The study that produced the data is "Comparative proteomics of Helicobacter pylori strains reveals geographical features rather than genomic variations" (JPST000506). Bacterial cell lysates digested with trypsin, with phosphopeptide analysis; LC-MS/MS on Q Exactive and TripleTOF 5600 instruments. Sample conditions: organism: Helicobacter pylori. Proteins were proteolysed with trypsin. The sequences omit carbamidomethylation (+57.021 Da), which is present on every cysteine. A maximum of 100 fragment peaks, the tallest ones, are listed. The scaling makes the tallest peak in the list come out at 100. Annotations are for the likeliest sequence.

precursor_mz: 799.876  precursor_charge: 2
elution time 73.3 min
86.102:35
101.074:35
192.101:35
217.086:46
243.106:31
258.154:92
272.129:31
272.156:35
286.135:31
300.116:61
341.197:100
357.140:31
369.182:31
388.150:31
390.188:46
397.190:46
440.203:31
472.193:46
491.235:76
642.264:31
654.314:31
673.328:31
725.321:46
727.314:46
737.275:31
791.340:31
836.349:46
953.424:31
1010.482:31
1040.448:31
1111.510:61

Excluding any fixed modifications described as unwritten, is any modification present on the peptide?
The answer is no.

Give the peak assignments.
y2-NH3 at 258.154, b3 at 272.156, int. GVE at 286.135, y3 at 390.188, y4 at 491.235, y5 at 654.314, y6 at 725.321, p-NH3^2 at 791.340, y7-H2O at 836.349, y8 at 953.424, y9 at 1010.482, y10 at 1111.510

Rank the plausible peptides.
AVTSETGVEAYTDQK - secure, 99%